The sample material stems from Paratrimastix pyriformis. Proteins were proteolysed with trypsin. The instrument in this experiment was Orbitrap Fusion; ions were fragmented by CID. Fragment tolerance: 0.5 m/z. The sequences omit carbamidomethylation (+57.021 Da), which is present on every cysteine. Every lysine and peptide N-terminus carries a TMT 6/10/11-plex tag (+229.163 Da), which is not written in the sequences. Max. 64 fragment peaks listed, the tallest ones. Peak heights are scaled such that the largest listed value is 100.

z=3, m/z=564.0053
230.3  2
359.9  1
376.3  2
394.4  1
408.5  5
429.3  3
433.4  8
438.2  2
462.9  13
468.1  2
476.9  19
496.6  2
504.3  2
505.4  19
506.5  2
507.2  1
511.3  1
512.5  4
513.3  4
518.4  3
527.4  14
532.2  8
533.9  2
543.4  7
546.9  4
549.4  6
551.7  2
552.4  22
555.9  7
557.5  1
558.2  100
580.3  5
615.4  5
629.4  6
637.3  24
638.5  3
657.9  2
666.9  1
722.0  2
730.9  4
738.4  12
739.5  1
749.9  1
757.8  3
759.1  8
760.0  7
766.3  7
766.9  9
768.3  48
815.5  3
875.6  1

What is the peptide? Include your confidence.
KGGNHTGFGK
Estimated confidence: 99%

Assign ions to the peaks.
433.4 → y2
580.3 → y3
637.3 → y4
738.4 → y5
552.4 → y9²⁺
815.5 → b4
476.9 → b5²⁺
527.4 → b6²⁺
555.9 → b7²⁺
629.4 → b8²⁺
558.2 → precursor-H2O³⁺
638.5 → y4 M+1
739.5 → y5 M+1

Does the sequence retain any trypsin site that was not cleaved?
1 in total, after K1.

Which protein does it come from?
Ribosomal protein L19 (PAPYR_10548, A0ABQ8U7J0), residues 2286 to 2295.